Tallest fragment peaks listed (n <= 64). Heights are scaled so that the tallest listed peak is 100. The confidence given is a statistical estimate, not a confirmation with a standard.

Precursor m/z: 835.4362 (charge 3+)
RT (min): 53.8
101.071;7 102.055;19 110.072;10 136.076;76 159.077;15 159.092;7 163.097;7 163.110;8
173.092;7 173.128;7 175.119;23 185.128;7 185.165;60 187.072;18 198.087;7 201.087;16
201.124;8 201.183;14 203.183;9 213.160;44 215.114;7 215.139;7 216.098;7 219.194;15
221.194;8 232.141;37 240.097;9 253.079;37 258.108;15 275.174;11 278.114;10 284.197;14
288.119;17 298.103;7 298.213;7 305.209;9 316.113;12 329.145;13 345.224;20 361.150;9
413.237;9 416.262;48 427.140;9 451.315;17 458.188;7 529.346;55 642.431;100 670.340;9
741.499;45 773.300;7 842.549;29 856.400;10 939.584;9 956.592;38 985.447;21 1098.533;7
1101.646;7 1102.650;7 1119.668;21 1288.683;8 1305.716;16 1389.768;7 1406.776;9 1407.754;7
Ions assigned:
- 175.119: y1 +R
- 232.141: y2 +G
- 345.224: y3 +I
- 416.262: y4 +A
- 529.346: y5 +I
- 642.431: y6 +I
- 741.499: y7 +V
- 842.549: y8 +T
- 956.592: y9 +N
- 1305.716: y12 +GEY
- 1406.776: y13 +T
- 213.160: b2 +VI
- 284.197: b3 +A
- 413.237: b4 +E
- 670.340: b6 +QE
- 856.400: b8 +GE
- 985.447: b9 +E
- 1098.533: b10 +I
- 215.114: y2-NH3
- 1101.646: y10-H2O
- 1288.683: y12-NH3
- 185.165: a2
- 159.077: internal-TG
- 173.092: internal-AE-CO
- 173.128: internal-TV-CO
- 185.128: internal-IA
- 187.072: internal-EG
- 198.087: internal-NT-H2O
- 201.087: internal-AE
- 201.124: internal-TV
- 215.139: internal-IT
- 216.098: internal-NT
- 240.097: internal-EQ-H2O
- 258.108: internal-EQ
- 278.114: internal-YN
- 288.119: internal-TGE
- 298.103: internal-EGE-H2O
- 298.213: internal-IIA
- 316.113: internal-EGE
- 329.145: internal-AEQ
- 458.188: internal-AEQE
- 101.071: Imm-Q
- 102.055: Imm-E
- 136.076: Imm-Y
- 1102.650: y10-H2O 13C
Proposed peptide: VIAEQEGEEITGEYNTVIIAIGR
Certainty: 99%
Other candidates: n/a
Theoretical neutral mass: 2503.2806 Da | Share of listed intensity explained: 81% | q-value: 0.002 | Protein's organism: Penaeus vannamei | Neutral mass: 2503.287 Da | Order taken from the database: V1-I2, Q5-E6, G7-E8, G12-Y14

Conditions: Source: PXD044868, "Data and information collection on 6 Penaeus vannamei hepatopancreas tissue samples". The analysed material came from Penaeus vannamei. Sample conditions: material: hepatopancreas; treatment: white spot syndrome virus infection; time: 12 h post infection. Proteolytic enzyme: trypsin. The instrument in this experiment was Q Exactive HF.